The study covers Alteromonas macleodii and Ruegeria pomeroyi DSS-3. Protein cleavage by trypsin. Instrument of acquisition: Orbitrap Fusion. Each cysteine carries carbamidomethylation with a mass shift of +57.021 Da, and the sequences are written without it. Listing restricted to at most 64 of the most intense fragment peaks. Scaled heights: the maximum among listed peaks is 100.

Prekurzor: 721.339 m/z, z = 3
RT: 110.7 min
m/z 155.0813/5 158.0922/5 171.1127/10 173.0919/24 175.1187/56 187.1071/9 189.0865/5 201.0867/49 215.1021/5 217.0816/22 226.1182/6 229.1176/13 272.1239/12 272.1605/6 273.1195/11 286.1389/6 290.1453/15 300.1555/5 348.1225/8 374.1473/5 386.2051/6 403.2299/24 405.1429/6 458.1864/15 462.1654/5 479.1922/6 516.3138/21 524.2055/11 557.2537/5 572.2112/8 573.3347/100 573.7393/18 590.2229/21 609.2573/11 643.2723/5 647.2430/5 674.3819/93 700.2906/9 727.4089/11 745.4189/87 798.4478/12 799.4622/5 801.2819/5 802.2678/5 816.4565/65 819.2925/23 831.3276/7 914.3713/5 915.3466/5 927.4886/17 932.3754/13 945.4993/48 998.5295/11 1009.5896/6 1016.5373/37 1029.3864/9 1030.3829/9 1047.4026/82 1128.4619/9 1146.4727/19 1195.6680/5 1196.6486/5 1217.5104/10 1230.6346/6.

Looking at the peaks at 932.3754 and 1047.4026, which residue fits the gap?
The distance between the peaks is 115.0272, which fits the residue mass of aspartate (D), 115.0269.

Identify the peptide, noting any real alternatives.
TDMGGQGGDIDVAEAATGLIDR
Estimated confidence: 0.99

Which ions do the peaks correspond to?
* 155.08 = int(AT-H2O)
* 158.09 = y1-NH3
* 171.11 = int(VA)
* 173.09 = int(AT)
* 175.12 = y1
* 187.11 = int(DV-CO)
* 189.09 = a2
* 201.09 = int(AE)
* 215.10 = int(DV)
* 217.08 = b2
* 229.12 = int(DI)
* 272.12 = int(AEA)
* 272.16 = int(TGL)
* 273.12 = y2-NH3
* 286.14 = int(GDI)
* 290.15 = y2
* 300.16 = int(VAE)
* 348.12 = b3
* 374.15 = int(MGGQ)
* 386.21 = y3-NH3
* 403.23 = y3
* 405.14 = b4
* 462.17 = b5
* 516.31 = y4
* 572.21 = b6-H2O
* 573.33 = y5
* 590.22 = b6
* 647.24 = b7
* 674.38 = y6
* 727.41 = y7-H2O
* 745.42 = y7
* 798.45 = y8-H2O
* 801.28 = b9-H2O
* 802.27 = b9-NH3
* 816.46 = y8
* 819.29 = b9
* 914.37 = b10-H2O
* 915.35 = b10-NH3
* 927.49 = y9-H2O
* 932.38 = b10
* 945.50 = y9
* 998.53 = y10-H2O
* 1016.54 = y10
* 1029.39 = b11-H2O
* 1030.38 = b11-NH3
* 1047.40 = b11
* 1128.46 = b12-H2O
* 1146.47 = b12
* 1217.51 = b13
* 1230.63 = y12